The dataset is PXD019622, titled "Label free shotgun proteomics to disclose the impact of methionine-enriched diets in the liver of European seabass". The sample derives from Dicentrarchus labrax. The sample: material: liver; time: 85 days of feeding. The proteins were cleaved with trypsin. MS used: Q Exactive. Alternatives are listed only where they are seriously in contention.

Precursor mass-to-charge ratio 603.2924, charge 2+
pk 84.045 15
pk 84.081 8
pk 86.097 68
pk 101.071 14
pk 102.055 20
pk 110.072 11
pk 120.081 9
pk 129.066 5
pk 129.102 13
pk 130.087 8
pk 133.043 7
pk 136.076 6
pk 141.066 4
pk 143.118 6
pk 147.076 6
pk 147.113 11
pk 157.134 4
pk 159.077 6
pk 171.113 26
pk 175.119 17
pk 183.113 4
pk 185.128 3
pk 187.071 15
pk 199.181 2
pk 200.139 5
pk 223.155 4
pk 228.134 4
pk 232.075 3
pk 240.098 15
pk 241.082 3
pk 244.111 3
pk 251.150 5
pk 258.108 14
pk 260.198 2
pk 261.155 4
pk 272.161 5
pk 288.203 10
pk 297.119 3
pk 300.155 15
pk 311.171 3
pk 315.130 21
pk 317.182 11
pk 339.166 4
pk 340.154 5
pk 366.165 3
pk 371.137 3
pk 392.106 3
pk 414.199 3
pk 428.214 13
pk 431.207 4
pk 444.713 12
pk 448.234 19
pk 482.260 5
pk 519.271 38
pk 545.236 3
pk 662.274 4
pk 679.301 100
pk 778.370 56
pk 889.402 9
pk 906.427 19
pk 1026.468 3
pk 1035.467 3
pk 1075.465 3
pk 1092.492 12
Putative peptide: LGEQVC[+57.0215]AC[+57.0215]IR
Assignment confidence: almost certain, 99%
Elemental formula: C48H84N16O16S2 | Backbone bonds with an ion: 9 of 9 | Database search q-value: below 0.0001 | Protein match: Medium-chain acyl-CoA ligase ACSF2, mitochondrial (LOC127356503, A0A8P4KM20) | Location: 555-564 | Protein's organism: Dicentrarchus labrax | Neutral mass: 1204.570 Da
Peak labels: 84.045 [immonium E-18], 86.097 [immonium L/I], 101.071 [immonium Q], 102.055 [immonium E], 133.043 [immonium C(cam)], 143.118 [a2], 159.077 [internal-GE-28], 171.113 [b2], 175.119 [y1], 187.071 [internal-GE], 200.139 [internal-QV-28], 228.134 [internal-QV], 232.075 [internal-C[+57.0215]A], 240.098 [internal-EQ-18], 258.108 [internal-EQ], 272.161 [a3], 288.203 [y2], 297.119 [internal-GEQ-18], 300.155 [b3], 315.130 [internal-GEQ], 340.154 [y5^2], 392.106 [internal-C[+57.0215]AC[+57.0215]], 414.199 [internal-GEQV], 428.214 [b4], 431.207 [y3-17], 448.234 [y3], 519.271 [y4], 662.274 [y5-17], 679.301 [y5], 778.370 [y6], 889.402 [y7-17], 906.427 [y7], 1035.467 [y8], 1075.465 [y9-17], 1092.492 [y9]